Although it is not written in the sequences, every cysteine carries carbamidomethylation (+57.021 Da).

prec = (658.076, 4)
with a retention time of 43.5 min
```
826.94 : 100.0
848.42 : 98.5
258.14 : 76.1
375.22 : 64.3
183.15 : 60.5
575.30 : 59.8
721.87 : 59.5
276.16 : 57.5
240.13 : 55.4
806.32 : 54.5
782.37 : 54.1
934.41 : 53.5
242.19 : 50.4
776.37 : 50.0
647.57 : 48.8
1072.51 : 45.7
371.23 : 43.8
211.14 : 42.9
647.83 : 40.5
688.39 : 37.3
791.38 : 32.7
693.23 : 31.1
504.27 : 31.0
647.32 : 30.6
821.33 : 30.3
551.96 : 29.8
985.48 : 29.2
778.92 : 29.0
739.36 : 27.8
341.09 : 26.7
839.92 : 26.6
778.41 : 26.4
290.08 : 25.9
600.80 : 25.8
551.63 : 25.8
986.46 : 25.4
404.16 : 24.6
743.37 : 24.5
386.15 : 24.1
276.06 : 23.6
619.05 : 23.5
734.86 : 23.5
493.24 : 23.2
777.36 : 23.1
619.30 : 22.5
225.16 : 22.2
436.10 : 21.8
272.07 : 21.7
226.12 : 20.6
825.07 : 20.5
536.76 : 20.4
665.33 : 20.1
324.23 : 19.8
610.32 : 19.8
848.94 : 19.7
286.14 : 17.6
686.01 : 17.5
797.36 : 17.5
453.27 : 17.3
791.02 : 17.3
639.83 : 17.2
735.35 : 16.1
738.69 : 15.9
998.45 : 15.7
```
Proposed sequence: LKECCDK(ac)PLLEKSHCIAEVEK via the M+1 peak, firm
Molecular formula: C111H186N30O37S3
Intensity explained: 59%
Bonds covered: 16 of 20
Precursor neutral mass: 2628.275 Da (M+1 peak)
Stretches of unproven order: L1-K2, C4-D6, E20-K21
Fragment ions: {"276.16": "y2", "375.22": "y3", "504.27": "y4", "575.30": "y5", "688.39": "y6", "848.42": "y7", "985.48": "y8", "493.24": "y8++", "1072.51": "y9", "536.76": "y9++", "600.80": "y10++", "665.33": "y11++", "721.87": "y12++", "778.41": "y13++", "826.94": "y14++", "551.63": "y14+++", "242.19": "b2", "371.23": "b3", "806.32": "b6", "258.14": "y2-H2O", "225.16": "b2-NH3", "183.15": "int PL-CO", "211.14": "int PL", "272.07": "int EC-H2O", "276.06": "int CD", "286.14": "int DK(ac)", "290.08": "int EC", "324.23": "int PLL", "436.10": "int CCD", "453.27": "int PLLE", "551.96": "y14+++ M+1", "778.92": "y13++ M+1"}

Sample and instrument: The sample originates from Homo sapiens. Experimental condition: strain: SGBS; material: differentiating adipocytes (cells); treatment: adipogenic differentiation; extract: acetyl-lysine immunoaffinity enriched peptides. Proteins were cut into peptides with trypsin. Instrument for these spectra: Q Exactive HF.